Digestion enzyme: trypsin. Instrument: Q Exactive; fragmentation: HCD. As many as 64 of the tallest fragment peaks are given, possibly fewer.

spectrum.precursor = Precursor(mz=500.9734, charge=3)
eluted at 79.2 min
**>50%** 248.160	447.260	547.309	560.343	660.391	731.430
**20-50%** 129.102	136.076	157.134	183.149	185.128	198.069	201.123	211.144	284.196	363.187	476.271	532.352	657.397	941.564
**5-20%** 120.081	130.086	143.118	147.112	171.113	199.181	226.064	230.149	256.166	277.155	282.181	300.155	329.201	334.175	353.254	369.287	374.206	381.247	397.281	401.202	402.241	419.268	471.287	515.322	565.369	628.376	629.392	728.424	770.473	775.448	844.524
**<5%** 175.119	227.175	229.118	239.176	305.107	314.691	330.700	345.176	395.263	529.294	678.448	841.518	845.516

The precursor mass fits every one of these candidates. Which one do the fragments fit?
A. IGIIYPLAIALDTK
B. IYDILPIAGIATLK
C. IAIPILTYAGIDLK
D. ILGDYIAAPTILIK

Candidate A: IGIIYPLAIALDTK. The counts of b and y ions that match are 17 for A, 2 for B, 3 for C and 3 for D.

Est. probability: 99%
Fragment assignments: {"129.102": "y(1)-H2O", "130.086": "y(1)-NH3", "136.076": "Imm-Y", "143.118": "a(2)", "147.112": "y(1)", "157.134": "int(LA-CO)", "171.113": "b(2)", "183.149": "int(PL-CO)", "185.128": "int(LA)", "199.181": "int(II-CO)", "201.123": "int(LD-CO)", "211.144": "int(PL)", "227.175": "int(II)", "229.118": "int(LD)", "230.149": "y(2)-H2O", "248.160": "y(2)", "256.166": "int(AIA)", "277.155": "int(IY)", "282.181": "int(PLA)", "284.196": "b(3)", "300.155": "int(ALD)", "330.700": "y(6)^2+", "345.176": "y(3)-H2O", "363.187": "y(3)", "369.287": "a(4)", "374.206": "int(IYP)", "395.263": "int(PLAI)", "397.281": "b(4)", "401.202": "int(ALDT)", "447.260": "int(GIIY)", "471.287": "y(9)^2+", "476.271": "y(4)", "529.294": "y(5)-H2O", "532.352": "a(5)", "547.309": "y(5)", "560.343": "b(5)", "657.397": "b(6)", "660.391": "y(6)", "731.430": "y(7)", "770.473": "b(7)", "841.518": "b(8)", "941.564": "y(9)"}